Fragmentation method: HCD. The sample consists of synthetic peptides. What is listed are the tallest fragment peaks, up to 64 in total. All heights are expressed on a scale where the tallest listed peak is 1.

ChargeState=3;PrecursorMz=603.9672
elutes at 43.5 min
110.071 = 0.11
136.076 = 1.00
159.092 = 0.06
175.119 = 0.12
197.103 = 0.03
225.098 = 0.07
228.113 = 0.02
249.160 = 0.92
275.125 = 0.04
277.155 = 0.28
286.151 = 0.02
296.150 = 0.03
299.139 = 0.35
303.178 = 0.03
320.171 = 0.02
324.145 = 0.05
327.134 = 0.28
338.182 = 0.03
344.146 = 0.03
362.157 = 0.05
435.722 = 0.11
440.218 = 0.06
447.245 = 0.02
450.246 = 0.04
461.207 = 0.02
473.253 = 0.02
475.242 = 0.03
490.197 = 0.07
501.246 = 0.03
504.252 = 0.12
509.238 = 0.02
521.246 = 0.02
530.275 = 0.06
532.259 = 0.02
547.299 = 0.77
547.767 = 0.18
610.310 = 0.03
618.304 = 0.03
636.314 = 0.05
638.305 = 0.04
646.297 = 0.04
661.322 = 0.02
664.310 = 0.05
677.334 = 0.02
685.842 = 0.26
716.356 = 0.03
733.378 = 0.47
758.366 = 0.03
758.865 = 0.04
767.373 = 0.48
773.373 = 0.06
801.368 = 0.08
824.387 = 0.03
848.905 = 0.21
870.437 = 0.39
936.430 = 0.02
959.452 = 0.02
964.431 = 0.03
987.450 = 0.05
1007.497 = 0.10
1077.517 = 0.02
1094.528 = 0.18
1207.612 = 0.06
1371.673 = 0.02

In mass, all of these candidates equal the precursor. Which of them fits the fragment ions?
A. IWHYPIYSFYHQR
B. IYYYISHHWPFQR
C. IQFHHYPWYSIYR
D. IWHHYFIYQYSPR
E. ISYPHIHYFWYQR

B
Count the b and y ions that match: 5 for A, 18 for B, 3 for C, 2 for D and 3 for E.

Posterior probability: 0.99
Explained peaks: 136.08: imm Y, 249.16: a_2, 547.30: y_4, 767.37: y_11 2+, 733.38: y_5, 870.44: y_6, 299.14: internal-YY-CO, 277.16: b_2, 327.13: internal-YY, 685.84: y_10 2+, 848.91: y_12 2+, 547.77: y_8 2+, 1094.53: y_8, 504.25: y_7 2+, 175.12: y_1, 435.72: y_6 2+, 110.07: imm H, 1007.50: y_7, 490.20: internal-YYY, 225.10: internal-SH, 440.22: b_3, 159.09: imm W, 1207.61: y_9, 530.28: y_4-NH3, 362.16: internal-SHH, 324.15: internal-HW, 275.13: internal-HH, 758.87: y_11-NH3 2+, 450.25: y_3, 344.15: internal-SHH-H2O, 338.18: internal-ISH, 303.18: y_2, 197.10: internal-SH-CO, 501.25: internal-YISH, 296.15: internal-HW-CO, 758.37: y_11-H2O 2+, 475.24: internal-ISHH, 320.17: internal-ISH-H2O, 1077.52: b_8, 286.15: y_2-NH3, 677.33: y_10-NH3 2+, 461.21: internal-HHW